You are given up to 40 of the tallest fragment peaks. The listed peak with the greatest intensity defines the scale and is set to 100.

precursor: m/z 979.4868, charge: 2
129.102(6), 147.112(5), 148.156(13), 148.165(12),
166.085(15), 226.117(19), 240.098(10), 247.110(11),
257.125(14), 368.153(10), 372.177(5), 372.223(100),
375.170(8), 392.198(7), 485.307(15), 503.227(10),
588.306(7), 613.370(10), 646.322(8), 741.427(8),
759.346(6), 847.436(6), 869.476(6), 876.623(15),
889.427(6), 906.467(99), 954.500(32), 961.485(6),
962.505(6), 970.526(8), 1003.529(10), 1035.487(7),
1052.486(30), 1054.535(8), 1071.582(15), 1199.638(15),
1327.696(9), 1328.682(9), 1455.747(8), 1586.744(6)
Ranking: {"VM(ox)QQQQQTTQQQLPQK": "99%"}
Elemental formula: C80H136N26O29S | Precursor error: -4.9 ppm | Explained intensity: 49% | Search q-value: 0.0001 | Neutral mass: 1956.959 Da
Peak labels: 129.102 = y1-H2O; 147.112 = y1; 226.117 = internal PQ; 247.110 = b2; 257.125 = internal QQ; 372.223 = y3; 375.170 = b3; 485.307 = y4; 503.227 = b4; 613.370 = y5; 741.427 = y6; 759.346 = b6; 847.436 = y14-H2O 2+; 869.476 = y7; 970.526 = y8; 1054.535 = y9-NH3; 1071.582 = y9; 1199.638 = y10; 1327.696 = y11; 1455.747 = y12; 1586.744 = b13

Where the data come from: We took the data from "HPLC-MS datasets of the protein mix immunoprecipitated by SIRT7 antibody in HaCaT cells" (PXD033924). The sample material stems from Homo sapiens. Sample conditions: strain: HaCaT; material: keratinocyte cell lysate; medium: DMEM with 10% fetal bovine serum. Proteins were cut into peptides with trypsin. Instrument: Orbitrap Fusion, HCD.